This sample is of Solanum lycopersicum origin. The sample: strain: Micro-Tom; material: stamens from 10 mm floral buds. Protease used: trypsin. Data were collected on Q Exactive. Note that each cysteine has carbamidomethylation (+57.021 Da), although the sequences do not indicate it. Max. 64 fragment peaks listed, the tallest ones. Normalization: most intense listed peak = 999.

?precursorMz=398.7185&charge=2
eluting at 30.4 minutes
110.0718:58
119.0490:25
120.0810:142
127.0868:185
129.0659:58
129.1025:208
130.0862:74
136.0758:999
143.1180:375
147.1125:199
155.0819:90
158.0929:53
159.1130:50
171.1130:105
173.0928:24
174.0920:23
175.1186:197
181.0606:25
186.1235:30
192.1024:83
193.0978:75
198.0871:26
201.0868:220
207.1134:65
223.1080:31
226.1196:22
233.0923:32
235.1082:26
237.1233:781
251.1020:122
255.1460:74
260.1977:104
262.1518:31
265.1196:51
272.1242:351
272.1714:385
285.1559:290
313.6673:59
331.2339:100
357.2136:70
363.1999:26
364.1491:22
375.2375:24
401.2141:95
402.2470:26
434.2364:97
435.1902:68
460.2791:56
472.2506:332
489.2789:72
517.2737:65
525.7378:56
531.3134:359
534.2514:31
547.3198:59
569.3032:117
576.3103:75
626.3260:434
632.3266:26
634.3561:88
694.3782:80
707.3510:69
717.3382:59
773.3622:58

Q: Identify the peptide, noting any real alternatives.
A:
1. GLGPAEPR [99%]

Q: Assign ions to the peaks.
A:
| m/z | ion |
|---|---|
| 626.3260 | y6 |
| 272.1714 | y2 |
| 143.1180 | a2 |
| 472.2506 | y4 |
| 285.1559 | y5^2+ |
| 175.1186 | y1 |
| 569.3032 | y5 |
| 171.1130 | b2 |
| 401.2141 | y3 |
| 255.1460 | y2-NH3 |
| 313.6673 | y6^2+ |
| 158.0929 | y1-NH3 |
| 226.1196 | internal GPA |

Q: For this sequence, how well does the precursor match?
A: The calculated m/z equals 398.7192; accordingly, the error equals -1.8 ppm.